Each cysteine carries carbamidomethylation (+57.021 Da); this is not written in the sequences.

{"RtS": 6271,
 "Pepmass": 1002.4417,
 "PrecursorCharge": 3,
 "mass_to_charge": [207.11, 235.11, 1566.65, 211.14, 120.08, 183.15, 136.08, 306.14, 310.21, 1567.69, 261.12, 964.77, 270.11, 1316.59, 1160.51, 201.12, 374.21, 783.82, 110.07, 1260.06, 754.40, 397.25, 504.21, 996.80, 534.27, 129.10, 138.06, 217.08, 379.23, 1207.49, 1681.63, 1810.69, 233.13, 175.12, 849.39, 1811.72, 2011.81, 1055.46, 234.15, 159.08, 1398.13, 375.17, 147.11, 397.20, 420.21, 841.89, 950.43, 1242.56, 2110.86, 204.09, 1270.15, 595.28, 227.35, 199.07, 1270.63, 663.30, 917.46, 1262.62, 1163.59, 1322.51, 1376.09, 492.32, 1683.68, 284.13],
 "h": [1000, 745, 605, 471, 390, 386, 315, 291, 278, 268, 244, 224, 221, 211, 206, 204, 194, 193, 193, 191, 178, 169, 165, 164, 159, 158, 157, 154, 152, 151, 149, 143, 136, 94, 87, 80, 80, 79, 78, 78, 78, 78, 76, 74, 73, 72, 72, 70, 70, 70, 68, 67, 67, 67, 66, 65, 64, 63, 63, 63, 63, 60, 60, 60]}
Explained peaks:
- 147.11: y1 +K
- 234.15: y2 +S
- 397.20: y3 +Y
- 534.27: y4 +H
- 663.30: y5 +E
- 849.39: y6 +W
- 1207.49: y9 +QDD
- 1322.51: y10 +D
- 1566.65: y12 +PF
- 783.82: y12++
- 1810.69: y14 +ED
- 1055.46: y17++ +VSI
- 1160.51: y19++ +PI
- 235.11: b2 +SF
- 306.14: b3 +A
- 129.10: y1-H2O
- 375.17: b4-H2O
- 504.21: b5-H2O
- 207.11: a2
- 159.08: internal-AS
- 183.15: internal-PI-CO
- 199.07: internal-SE-H2O
- 201.12: internal-SI
- 211.14: internal-PI
- 217.08: internal-SE
- 233.13: internal-YP-CO
- 261.12: internal-YP
- 310.21: internal-PIV
- 374.21: internal-YPI
- 397.25: internal-PIVS
- 110.07: immonium H
- 120.08: immonium F
- 136.08: immonium Y
Likeliest peptide: SFASEYPIVSIEDPFDQDDWEHYSK at M+1 (secure)
Modifications: none; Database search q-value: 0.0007; Source protein: phosphopyruvate hydratase (RchiOBHm_Chr3g0472001, A0A2P6RBH1); Location: 289-313; Neutral mass: 3004.303 Da (M+1 peak); Order not fixed by the main ion series: S1-F2, S4-Y6, P7-I8, V9-I11, E12-D13, P14-F15, Q17-D19

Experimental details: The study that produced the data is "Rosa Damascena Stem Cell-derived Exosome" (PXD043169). The sample originates from Rosa x damascena. Experimental condition: material: stem cell-derived exosome; extract: SDS-PAGE in-gel tryptic digest. Cleaved with trypsin. Acquisition was done on Q Exactive.